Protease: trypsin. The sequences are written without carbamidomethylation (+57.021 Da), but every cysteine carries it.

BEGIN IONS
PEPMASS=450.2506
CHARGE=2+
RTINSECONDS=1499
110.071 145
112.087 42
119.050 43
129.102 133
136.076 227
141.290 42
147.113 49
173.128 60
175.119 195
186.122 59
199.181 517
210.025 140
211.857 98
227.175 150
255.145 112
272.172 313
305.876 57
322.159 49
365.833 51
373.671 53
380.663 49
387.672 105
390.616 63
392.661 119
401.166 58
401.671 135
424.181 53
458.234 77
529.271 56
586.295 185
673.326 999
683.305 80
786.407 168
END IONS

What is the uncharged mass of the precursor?
Evaluating 2 × (m/z − 1.00728) gives 898.487 Da.

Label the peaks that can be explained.
175.12 is y1; 272.17 is y2; 458.23 is y4; 529.27 is y5; 586.30 is y6; 673.33 is y7; 786.41 is y8; 227.18 is b2; 255.15 is y2-17; 199.18 is a2; 112.09 is imm R-17

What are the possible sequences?
* ILSGAGEPR - 0.99

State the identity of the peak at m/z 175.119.
m/z 175.119 corresponds to y1, i.e. the last residue (R), charge 1+.